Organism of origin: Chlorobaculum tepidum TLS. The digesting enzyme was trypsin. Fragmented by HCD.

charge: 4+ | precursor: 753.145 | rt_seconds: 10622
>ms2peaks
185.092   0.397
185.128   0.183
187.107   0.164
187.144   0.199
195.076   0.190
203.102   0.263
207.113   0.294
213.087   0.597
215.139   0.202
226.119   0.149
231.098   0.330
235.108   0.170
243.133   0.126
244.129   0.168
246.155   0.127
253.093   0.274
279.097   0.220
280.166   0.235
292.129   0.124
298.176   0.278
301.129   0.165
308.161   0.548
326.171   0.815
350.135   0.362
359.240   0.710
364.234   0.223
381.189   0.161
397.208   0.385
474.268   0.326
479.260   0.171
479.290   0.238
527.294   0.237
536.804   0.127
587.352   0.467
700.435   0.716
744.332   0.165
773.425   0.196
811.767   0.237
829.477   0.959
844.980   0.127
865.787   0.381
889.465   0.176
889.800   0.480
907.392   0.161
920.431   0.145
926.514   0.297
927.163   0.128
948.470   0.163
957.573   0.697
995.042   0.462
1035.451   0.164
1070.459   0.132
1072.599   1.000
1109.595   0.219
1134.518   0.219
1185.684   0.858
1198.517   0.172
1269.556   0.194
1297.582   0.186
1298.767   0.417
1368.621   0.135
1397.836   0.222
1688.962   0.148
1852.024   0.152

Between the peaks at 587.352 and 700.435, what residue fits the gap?
Gap of 113.083 observed, consistent with residue mass 113.084 for leucine or isoleucine (L/I).

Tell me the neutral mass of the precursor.
3008.551 Da. Working: subtract the proton mass 1.00728 from the m/z, then multiply by 4.

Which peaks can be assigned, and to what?
* 246.16 = y2
* 359.24 = y3
* 474.27 = y4
* 587.35 = y5
* 700.44 = y6
* 829.48 = y7
* 957.57 = y8
* 479.29 = y8^2
* 1072.60 = y9
* 536.80 = y9^2
* 1185.68 = y10
* 1298.77 = y11
* 1397.84 = y12
* 1688.96 = y14
* 844.98 = y14^2
* 1852.02 = y15
* 926.51 = y15^2
* 995.04 = y16^2
* 1109.60 = y18^2
* 865.79 = y21^3
* 889.47 = y22^3
* 927.16 = y23^3
* 231.10 = b2
* 213.09 = b2-H2O
* 326.17 = b3-H2O
* 397.21 = b4-H2O
* 203.10 = a2
* 185.13 = internal IA
* 187.14 = internal TI-CO
* 207.11 = internal AY-CO
* 215.14 = internal TI
* 235.11 = internal AY
* 243.13 = internal EL
* 244.13 = internal DK
* 279.10 = internal YD
* 292.13 = internal YQ
* 301.13 = internal HY
* 350.14 = internal AYD
* 889.80 = y22^3 M+1

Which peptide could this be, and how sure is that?
ETIAYDVTQHYYQVLLDKELLDIAR
Match confidence: 99%